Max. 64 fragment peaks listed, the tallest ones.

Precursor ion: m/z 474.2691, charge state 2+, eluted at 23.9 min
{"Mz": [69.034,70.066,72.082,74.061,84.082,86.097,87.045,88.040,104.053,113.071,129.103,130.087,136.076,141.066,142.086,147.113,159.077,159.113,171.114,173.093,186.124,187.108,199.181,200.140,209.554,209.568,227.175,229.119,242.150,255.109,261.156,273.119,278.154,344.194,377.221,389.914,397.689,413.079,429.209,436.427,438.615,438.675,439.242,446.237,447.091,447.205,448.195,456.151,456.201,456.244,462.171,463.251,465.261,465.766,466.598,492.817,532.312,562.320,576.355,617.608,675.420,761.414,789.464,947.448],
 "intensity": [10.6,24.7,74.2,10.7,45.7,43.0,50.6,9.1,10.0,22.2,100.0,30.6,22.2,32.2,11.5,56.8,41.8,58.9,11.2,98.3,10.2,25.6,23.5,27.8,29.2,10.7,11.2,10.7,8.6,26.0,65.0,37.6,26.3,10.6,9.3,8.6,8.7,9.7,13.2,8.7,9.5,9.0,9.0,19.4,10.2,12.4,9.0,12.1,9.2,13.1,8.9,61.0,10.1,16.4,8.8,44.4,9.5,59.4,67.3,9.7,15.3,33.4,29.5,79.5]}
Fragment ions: 147.113 is y1 | 278.154 is y2 | 377.221 is y3 | 576.355 is y5 | 675.420 is y6 | 789.464 is y7 | 159.077 is b2 | 273.119 is b3 | 129.103 is y1-H2O | 130.087 is y1-NH3 | 141.066 is b2-H2O | 255.109 is b3-H2O | 465.261 is parent-H2O²⁺ | 72.082 is Imm-V | 74.061 is Imm-T | 84.082 is Imm-K-NH3 | 104.053 is Imm-M
Match: GTNVAKVMK
Estimated probability: 99%
Monoisotopic mass: 946.5270 Da
Mass error: -3.5 ppm
Bond coverage: 6 of 8
Protein match: Apolipoprotein L2 (APOL2, Q9BQE5)
Stretches of unproven order: G1-T2, A5-K6

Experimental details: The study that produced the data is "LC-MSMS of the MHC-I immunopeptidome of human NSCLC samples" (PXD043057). The sample was sourced from Homo sapiens. Conditions of this sample: material: lung tumor tissue; clinical group: non-small cell lung carcinoma; extract: MHC class I immunoprecipitation (W6/32), eluted peptides. The peptides were not produced by a protease digestion step. Source instrument: orbitrap.